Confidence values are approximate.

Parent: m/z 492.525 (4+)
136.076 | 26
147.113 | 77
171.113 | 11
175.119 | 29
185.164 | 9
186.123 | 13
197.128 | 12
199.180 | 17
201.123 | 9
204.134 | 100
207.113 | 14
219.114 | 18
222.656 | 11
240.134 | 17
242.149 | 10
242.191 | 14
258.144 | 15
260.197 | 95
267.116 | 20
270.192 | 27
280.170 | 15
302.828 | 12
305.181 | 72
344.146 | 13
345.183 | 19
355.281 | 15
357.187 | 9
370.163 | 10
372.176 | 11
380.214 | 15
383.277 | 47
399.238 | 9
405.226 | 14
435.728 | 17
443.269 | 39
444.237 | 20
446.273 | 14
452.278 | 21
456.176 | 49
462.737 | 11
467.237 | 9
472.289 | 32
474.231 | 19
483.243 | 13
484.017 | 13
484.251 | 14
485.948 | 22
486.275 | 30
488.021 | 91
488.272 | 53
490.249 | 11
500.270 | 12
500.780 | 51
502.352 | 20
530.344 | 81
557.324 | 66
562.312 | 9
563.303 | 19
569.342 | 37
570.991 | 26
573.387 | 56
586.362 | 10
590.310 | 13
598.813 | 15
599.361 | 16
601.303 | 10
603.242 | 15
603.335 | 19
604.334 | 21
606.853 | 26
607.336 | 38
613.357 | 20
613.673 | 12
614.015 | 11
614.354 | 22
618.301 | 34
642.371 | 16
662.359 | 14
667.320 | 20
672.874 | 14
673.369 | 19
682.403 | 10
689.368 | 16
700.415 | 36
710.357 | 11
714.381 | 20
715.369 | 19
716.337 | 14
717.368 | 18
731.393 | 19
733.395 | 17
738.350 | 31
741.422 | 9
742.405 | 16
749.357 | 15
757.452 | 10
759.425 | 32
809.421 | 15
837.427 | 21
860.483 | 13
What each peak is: 488.021 is precursor-H2O++++, 557.324 is y9++, 488.272 is precursor-NH3++++, 500.780 is y8++, 759.425 is y6, 738.350 is b7-NH3, 175.119 is y1, 270.192 is y2-H2O, 570.991 is y15+++, 606.853 is y10++, 837.427 is b8-NH3, 667.320 is b6-NH3, 444.237 is y7++, 435.728 is y7-NH3++, 642.371 is y11++, 742.405 is y13++, 380.214 is y6++, 280.170 is y4++, 613.673 is y16+++, 222.656 is y3++, 242.149 is internal AAV, 467.237 is b4-NH3, 357.187 is internal ARE
ID: QQAREAAVLLQAEDRLR [0.99]
Modified residues: none; Formula: C82H143N29O27; Calculated monoisotopic mass: 1966.0708 Da; Share of listed intensity explained: 26%; Cleavages seen: 12 of 16; Taxon: Mus musculus; Observed mass: 1966.071 Da; Residues the ladder does not order: A3-R4, E5-A6, A12-E13, R15-L16
Looks chimeric with: KEELLKQLDDLK [z=3] - 147.113 is y1, 258.144 is b2, 260.197 is y2, 490.249 is y4, 500.270 is b4, 603.335 is y5, 613.357 is b5, 731.393 is y6

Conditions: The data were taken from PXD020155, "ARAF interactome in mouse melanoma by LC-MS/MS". The sample was obtained from Mus musculus. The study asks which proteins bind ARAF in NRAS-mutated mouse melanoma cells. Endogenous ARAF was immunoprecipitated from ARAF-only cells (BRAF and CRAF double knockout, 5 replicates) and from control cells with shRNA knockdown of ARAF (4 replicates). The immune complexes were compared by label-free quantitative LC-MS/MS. Conditions of this sample: strain: NRAS-mutated mouse melanoma cells; material: cultured melanoma cells; medium: HAM F-12 with 10% fetal bovine serum; extract: anti-ARAF immunoprecipitation, on-bead tryptic digest. Enzymatic digestion was performed using trypsin. Fragmentation by HCD; spectra measured on Q Exactive HF-X.